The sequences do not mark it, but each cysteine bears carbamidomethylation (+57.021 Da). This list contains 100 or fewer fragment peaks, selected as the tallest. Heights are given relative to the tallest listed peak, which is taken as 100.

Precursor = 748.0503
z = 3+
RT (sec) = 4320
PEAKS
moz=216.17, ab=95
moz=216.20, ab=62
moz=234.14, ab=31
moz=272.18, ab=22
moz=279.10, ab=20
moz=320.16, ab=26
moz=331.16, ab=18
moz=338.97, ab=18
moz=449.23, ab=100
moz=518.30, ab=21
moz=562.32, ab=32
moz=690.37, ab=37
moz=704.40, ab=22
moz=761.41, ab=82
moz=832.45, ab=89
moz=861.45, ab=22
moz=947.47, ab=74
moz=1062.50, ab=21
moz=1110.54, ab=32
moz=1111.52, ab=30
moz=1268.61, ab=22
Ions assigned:
449.23  y4
832.45  y8
761.41  y7
947.47  y9
690.37  y6
562.32  y5
1110.54  y10
234.14  y2
861.45  b8
1268.61  y12
279.10  YD internal
331.16  y3-NH3
ID: AKYVNDLGLSAYDAAQLTNSK
Probability: 99%
PTMs: none; Monoisotopic mass: 2241.1277 Da; Matched intensity: 64%; Bonds covered: 10 of 20; Protein: Aspartyl/glutamyl-tRNA(Asn/Gln) amidotransferase subunit B (gatB, A0AAX1K3D7); Taxon: Streptococcus mutans

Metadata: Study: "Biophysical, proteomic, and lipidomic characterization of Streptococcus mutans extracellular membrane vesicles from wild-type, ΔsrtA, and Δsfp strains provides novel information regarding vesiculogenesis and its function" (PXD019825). The sample was taken from Streptococcus mutans serotype C. The sample: material: cytoplasmic membrane; medium: Terleckyj defined medium; genotype: srtA deletion. Digested with trypsin. Spectra were acquired on Q Exactive HF.